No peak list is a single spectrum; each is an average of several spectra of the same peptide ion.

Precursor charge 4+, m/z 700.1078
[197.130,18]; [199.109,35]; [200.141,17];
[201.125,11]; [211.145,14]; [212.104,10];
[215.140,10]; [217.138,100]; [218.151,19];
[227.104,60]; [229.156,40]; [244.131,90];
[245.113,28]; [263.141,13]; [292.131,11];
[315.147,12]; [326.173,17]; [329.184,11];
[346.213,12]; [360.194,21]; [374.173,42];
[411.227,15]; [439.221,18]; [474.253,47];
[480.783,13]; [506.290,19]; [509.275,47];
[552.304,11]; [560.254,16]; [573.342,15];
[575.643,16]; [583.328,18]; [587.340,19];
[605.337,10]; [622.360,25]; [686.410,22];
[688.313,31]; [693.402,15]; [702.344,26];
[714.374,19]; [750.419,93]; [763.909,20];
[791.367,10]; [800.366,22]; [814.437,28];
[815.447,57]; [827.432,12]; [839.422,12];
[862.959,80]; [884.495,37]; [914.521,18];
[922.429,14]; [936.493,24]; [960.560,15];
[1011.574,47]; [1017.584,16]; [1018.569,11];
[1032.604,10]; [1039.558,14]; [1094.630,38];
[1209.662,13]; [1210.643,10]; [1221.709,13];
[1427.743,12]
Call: LMPEFWQFPTVSM[Oxidation]GLGPIGAIYQAK, probability 0.55; alternatively LM[Oxidation]PEFWQFPTVSMGLGPIGAIYQAK, probability 0.30; alternatively LMPEFW[Oxidation]QFPTVSMGLGPIGAIYQAK, probability 0.05
Fragment ions for the leading candidate: 218.151 [y2], 346.213 [y3], 509.275 [y4], 622.360 [y5], 693.402 [y6], 750.419 [y7], 960.560 [y9], 480.783 [y9++], 1017.584 [y10], 200.141 [y2-H2O], 201.125 [y2-NH3], 329.184 [y3-NH3], 605.337 [y5-NH3], 217.138 [a2], 374.173 [int(PEF)], 560.254 [int(PEFW)], 688.313 [int(PEFWQ)]

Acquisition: In terms of species, the sample is from Escherichia coli. The experiment used HCD for fragmentation.